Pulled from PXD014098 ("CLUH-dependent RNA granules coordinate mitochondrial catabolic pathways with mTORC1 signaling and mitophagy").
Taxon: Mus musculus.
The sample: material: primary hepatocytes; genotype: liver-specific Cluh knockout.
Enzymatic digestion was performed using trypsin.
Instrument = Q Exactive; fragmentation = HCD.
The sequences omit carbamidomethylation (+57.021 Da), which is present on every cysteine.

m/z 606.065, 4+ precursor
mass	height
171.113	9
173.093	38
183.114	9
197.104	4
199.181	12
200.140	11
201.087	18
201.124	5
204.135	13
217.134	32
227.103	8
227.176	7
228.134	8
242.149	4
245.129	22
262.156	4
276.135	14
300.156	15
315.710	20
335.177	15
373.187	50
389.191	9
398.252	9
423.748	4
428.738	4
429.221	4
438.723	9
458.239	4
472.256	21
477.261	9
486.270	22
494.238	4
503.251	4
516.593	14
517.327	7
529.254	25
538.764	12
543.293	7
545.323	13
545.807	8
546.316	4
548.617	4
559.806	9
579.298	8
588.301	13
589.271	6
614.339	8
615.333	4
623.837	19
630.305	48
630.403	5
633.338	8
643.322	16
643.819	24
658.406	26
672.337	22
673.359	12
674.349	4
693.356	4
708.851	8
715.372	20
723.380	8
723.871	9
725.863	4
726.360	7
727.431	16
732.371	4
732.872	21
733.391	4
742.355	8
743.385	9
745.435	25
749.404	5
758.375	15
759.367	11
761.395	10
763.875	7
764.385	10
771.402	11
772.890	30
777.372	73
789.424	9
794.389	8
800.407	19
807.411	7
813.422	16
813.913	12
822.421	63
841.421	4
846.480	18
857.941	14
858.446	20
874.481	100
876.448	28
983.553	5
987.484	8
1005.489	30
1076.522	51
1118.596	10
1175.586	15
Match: IQRFLSQ[Deamidated]PFQVAEVFTGHMGK
Conf.: 0.99
PTMs: deamidation on Q7; Molecular formula: C111H169N29O30S; Theoretical neutral mass: 2420.2311 Da; Bonds covered: 17 of 20; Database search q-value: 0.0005; Protein match: ATP synthase F(1) complex catalytic subunit beta, mitochondrial (Atp5f1b, P56480); Protein positions: 460-480; Species: Mus musculus; Residues the ladder does not order: I1-Q2, G17-H18, G20-K21
Peaks accounted for: 204.135 y(2); 335.177 y(3); 529.254 y(5); 630.305 y(6); 777.372 y(7); 389.191 y(7)^2; 876.448 y(8); 438.723 y(8)^2; 1005.489 y(9); 503.251 y(9)^2; 1076.522 y(10); 538.764 y(10)^2; 1175.586 y(11); 588.301 y(11)^2; 725.863 y(13)^2; 516.593 y(14)^3; 242.149 b(2); 398.252 b(3); 545.323 b(4); 658.406 b(5); 745.435 b(6); 874.481 b(7); 486.270 b(8)^2; 1118.596 b(9); 559.806 b(9)^2; 623.837 b(10)^2; 673.359 b(11)^2; 759.367 y(7)-H2O; 858.446 y(8)-H2O; 987.484 y(9)-H2O; 494.238 y(9)-H2O^2; 579.298 y(11)-H2O^2; 643.322 y(12)-H2O^2; 643.819 y(12)-NH3^2; 727.431 b(6)-H2O; 428.738 b(7)-H2O^2; 477.261 b(8)-H2O^2; 517.327 a(4); 846.480 a(7); 171.113 int. VA; 173.093 int. AE-CO; 183.114 int. LS-H2O; 200.140 int. QV-CO; 201.087 int. AE; 201.124 int. LS; 217.134 int. PF-CO; 227.103 int. Q[Deamidated]P; 228.134 int. QV; 245.129 int. PF; 276.135 int. FQ; 300.156 int. VAE; 373.187 int. PFQ; 472.256 int. PFQV; 543.293 int. PFQVA; 672.337 int. PFQVAE